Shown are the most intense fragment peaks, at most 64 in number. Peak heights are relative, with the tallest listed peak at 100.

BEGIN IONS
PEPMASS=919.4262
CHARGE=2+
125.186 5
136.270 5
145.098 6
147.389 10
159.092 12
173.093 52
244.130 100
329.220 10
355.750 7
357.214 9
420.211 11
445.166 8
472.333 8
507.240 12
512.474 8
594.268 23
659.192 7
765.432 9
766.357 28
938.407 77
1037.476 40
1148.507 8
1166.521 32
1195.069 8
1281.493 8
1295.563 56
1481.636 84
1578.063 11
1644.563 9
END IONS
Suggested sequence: TAAIWEEVGDTASSGSEK (0.99)
PTMs: none; Chemical formula: C77H120N20O32; Calculated monoisotopic mass: 1836.8378 Da; Precursor error: +0.1 ppm; Observed mass: 1836.838 Da
Annotation:
m/z 420.211: y4
m/z 507.240: y5 +S
m/z 594.268: y6 +S
m/z 766.357: y8 +TA
m/z 938.407: y10 +GD
m/z 1037.476: y11 +V
m/z 1166.521: y12 +E
m/z 1295.563: y13 +E
m/z 1481.636: y14 +W
m/z 173.093: b2 +TA
m/z 244.130: b3 +A
m/z 357.214: b4 +I
m/z 1148.507: y12-H2O
m/z 145.098: a2
m/z 329.220: a4
m/z 159.092: W immonium

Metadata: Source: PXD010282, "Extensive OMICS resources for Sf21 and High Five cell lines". The study's record names Spodoptera frugiperda and Trichoplusia ni. Conditions of this sample: strain: High Five; material: cells; extract: tryptic peptides, high pH reversed-phase prefractionated; method: MaxQuant Andromeda peak list, HCD FTMS. Protease used: trypsin. Fragments with a clear isotope pattern were recalculated as singly charged ions.